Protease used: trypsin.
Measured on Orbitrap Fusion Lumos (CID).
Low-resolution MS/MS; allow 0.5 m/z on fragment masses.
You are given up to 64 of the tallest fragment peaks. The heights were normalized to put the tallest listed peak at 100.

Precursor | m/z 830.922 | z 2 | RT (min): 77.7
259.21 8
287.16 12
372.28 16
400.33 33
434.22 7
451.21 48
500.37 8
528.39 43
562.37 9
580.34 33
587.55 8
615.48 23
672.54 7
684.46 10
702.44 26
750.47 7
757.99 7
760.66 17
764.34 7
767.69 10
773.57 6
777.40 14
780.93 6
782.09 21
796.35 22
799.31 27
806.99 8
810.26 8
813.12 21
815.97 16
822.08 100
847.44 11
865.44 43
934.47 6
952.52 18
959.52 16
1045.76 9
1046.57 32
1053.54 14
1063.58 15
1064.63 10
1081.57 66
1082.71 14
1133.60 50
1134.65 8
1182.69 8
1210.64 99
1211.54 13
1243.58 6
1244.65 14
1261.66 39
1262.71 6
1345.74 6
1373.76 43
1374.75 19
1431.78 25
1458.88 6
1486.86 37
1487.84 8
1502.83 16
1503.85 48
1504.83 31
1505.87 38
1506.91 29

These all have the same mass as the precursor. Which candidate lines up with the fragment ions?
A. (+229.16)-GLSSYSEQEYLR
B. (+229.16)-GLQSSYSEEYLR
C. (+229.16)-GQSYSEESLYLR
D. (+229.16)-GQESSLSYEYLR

Candidate B. Matched b and y ions: 11 for A, 18 for B, 7 for C and 8 for D.

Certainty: 0.99
Peak assignments:
* 259.21 = a1
* 287.16 = b1
* 372.28 = a2
* 400.33 = b2
* 434.22 = y3-NH3
* 451.21 = y3
* 500.37 = a3
* 528.39 = b3
* 562.37 = y4-H2O
* 580.34 = y4
* 587.55 = a4
* 615.48 = b4
* 684.46 = b5-H2O
* 702.44 = b5
* 796.35 = y6
* 822.08 = prec-H2O^2+
* 847.44 = b6-H2O
* 865.44 = b6
* 934.47 = b7-H2O
* 952.52 = b7
* 959.52 = y7
* 1046.57 = y8
* 1063.58 = b8-H2O
* 1064.63 = b8-H2O isotope
* 1081.57 = b8
* 1082.71 = b8 isotope
* 1133.60 = y9
* 1134.65 = y9 isotope
* 1210.64 = b9
* 1211.54 = b9 isotope
* 1243.58 = y10-H2O
* 1244.65 = y10-NH3
* 1261.66 = y10
* 1262.71 = y10 isotope
* 1345.74 = a10
* 1373.76 = b10
* 1374.75 = y11
* 1458.88 = a11
* 1486.86 = b11
* 1487.84 = b11 isotope